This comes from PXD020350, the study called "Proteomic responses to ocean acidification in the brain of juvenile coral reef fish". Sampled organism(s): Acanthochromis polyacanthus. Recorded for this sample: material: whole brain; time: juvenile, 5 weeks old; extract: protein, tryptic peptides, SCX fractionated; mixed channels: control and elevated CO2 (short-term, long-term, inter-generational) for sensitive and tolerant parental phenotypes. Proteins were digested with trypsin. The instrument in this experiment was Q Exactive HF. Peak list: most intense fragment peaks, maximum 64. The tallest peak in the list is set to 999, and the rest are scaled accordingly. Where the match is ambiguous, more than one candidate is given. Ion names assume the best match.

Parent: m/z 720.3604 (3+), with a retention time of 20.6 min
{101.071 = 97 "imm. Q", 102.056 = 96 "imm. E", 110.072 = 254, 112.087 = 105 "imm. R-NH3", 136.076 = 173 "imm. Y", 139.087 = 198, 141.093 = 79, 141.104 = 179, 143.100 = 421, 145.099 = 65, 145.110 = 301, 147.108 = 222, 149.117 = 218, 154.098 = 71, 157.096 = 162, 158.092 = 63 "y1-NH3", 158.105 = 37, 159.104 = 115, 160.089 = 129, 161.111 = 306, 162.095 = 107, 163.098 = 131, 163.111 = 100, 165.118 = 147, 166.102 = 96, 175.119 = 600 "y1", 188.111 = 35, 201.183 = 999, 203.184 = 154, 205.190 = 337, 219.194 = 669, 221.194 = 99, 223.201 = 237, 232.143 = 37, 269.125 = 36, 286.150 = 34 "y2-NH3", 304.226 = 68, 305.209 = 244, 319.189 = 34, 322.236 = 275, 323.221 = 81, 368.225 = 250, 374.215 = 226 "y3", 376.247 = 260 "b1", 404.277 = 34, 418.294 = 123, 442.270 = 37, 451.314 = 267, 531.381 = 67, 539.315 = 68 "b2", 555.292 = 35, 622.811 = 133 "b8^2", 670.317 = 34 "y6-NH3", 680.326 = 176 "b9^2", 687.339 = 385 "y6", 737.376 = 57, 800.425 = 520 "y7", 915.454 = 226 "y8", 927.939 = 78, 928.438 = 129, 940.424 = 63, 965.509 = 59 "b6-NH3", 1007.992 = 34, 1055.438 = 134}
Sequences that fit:
1) (+304.21)-AYTGREFDDLPSEAQR (fairly confident, 90%)
Calculated mass: 2158.0598 Da
Error: -0.2 ppm
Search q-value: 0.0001
Observed mass: 2158.059 Da